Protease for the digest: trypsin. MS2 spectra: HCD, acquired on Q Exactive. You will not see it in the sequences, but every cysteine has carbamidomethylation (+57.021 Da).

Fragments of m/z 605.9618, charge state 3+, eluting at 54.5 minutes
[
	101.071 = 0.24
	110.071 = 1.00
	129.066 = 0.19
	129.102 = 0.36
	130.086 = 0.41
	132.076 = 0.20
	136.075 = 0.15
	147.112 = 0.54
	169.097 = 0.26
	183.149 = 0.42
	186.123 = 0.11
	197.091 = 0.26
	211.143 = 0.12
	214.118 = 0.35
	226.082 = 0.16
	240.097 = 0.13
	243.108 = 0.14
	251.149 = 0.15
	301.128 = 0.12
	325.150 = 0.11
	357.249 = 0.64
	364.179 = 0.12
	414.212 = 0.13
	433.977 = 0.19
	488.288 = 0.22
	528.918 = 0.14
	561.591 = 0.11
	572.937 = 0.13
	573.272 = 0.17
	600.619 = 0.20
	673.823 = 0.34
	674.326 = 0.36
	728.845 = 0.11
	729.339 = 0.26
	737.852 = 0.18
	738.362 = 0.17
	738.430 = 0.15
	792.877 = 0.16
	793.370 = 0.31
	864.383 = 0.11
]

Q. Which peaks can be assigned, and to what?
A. 147.112 (y1 +K); 357.249 (y3 +PI); 488.288 (y4 +M); 738.430 (y6 +HL); 673.823 (y11++); 737.852 (y12++ +Q); 572.937 (y14+++ +NQ); 214.118 (b2 +VN); 129.102 (y1-H2O); 130.086 (y1-NH3); 728.845 (y12-H2O++); 729.339 (y12-NH3++); 792.877 (y13-H2O++); 793.370 (y13-NH3++); 197.091 (b2-NH3); 325.150 (b3-NH3); 186.123 (a2); 183.149 (PI-CO internal); 211.143 (PI internal); 243.108 (NQ internal); 251.149 (HL internal); 301.128 (YH internal); 414.212 (YHL internal); 101.071 (imm. Q); 110.071 (imm. H); 136.075 (imm. Y); 573.272 (y14+++ isotope); 674.326 (y11++ isotope)

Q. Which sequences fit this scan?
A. VNQQSNDEYHLMPIK
Estimated confidence: high
Runners-up: nothing close